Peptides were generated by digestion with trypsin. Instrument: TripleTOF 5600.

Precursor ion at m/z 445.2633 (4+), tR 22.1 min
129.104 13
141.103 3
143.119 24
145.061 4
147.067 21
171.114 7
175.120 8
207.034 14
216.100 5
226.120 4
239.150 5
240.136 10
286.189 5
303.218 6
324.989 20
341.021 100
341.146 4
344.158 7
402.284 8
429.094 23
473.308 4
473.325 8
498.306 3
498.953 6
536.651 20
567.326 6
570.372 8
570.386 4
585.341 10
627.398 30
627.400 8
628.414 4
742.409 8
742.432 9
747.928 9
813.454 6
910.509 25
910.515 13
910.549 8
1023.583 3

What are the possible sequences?
- AVISGAQKLPADGPAVKR: 0.99

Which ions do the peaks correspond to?
175.120 → y1 +R
303.218 → y2 +K
402.284 → y3 +V
473.325 → y4 +A
570.372 → y5 +P
627.398 → y6 +G
742.432 → y7 +D
813.454 → y8 +A
910.509 → y9 +P
1023.583 → y10 +L
747.928 → y15 2+
498.953 → y15 3+
536.651 → y16 3+ +I
171.114 → b2 +AV
286.189 → y2-NH3
567.326 → b12-H2O 2+
143.119 → a2
216.100 → int. SGA
226.120 → int. GPA
341.146 → int. PADG
344.158 → int. SGAQ

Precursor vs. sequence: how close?
The theoretical m/z is 445.2625, which gives an error of +1.7 ppm.

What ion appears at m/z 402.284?
The signal at m/z 402.284 corresponds to y3, namely the last 3 residues (VKR), charge 1+.

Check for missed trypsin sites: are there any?
2 missed: after K8 and K17.

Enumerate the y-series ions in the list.
y1, y2, y3, y4, y5, y6, y7, y8, y9, y10, y15 and y16.